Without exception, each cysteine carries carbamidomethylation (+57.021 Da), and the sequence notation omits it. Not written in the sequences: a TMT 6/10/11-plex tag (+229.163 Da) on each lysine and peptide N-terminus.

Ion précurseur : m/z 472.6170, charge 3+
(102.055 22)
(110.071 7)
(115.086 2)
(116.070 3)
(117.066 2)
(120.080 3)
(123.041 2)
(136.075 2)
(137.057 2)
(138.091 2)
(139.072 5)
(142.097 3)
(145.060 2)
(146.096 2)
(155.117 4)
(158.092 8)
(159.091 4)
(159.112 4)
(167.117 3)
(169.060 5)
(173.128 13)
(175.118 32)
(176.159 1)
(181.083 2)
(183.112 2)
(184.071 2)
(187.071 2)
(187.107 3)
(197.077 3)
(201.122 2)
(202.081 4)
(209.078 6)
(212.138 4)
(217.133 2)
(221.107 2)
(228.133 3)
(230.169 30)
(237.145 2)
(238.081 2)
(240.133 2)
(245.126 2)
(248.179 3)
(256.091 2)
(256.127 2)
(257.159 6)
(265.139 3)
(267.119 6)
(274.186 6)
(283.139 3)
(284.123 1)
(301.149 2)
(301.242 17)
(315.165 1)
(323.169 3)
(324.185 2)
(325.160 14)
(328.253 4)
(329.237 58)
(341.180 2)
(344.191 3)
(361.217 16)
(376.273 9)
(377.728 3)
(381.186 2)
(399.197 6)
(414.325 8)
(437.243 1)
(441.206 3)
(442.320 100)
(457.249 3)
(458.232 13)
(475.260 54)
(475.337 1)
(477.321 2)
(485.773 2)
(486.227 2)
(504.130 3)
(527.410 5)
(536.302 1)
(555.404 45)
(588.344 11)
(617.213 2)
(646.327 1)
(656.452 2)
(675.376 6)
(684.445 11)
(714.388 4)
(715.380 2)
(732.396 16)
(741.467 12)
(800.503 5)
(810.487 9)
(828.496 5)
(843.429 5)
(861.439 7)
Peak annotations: 442.320 is b2; 329.237 is b1; 475.260 is y4; 555.404 is b3; 175.118 is y1; 230.169 is intact tag; 102.055 is immonium E; 301.242 is a1; 732.396 is y7; 361.217 is y3; 458.232 is y4-NH3; 173.128 is internal-SI-CO; 741.467 is b5; 588.344 is y5; 684.445 is b4; 810.487 is b6-H2O; 158.092 is y1-NH3; 414.325 is a2; 861.439 is y8; 257.159 is y2-NH3; 274.186 is y2; 675.376 is y6; 800.503 is a6; 169.060 is internal-EG-H2O; 843.429 is y8-H2O; 527.410 is a3; 828.496 is b6; 159.112 is internal-SV-CO; 202.081 is internal-NS; 714.388 is y7-H2O; 187.107 is internal-SV; 228.133 is internal-IN; 344.191 is y3-NH3; 283.139 is internal-NSV-H2O; 457.249 is y4-H2O; 145.060 is internal-GS; 201.122 is internal-SI; 301.149 is internal-NSV; 184.071 is internal-NS-H2O; 656.452 is a4; 117.066 is internal-GS-CO; 183.112 is internal-SI-H2O; 187.071 is internal-EG; 315.165 is internal-SIN
Candidates: {"VLIEGSINSVR": 0.99}
PTMs: only the fixed ones; Theoretical neutral mass: 1414.8347 Da; Protein match: Actin-related protein 2/3 complex subunit 4 (Arpc4, P59999); Observed mass: 1414.829 Da

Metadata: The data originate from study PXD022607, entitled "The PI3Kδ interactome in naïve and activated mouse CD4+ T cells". Source species: Mus musculus. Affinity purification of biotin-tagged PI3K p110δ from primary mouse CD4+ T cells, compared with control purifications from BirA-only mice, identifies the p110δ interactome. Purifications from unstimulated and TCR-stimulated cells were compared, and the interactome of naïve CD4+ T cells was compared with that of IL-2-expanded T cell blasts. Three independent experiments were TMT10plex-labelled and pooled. Digested with trypsin. Recorded with HCD fragmentation (instrument: Q Exactive Plus).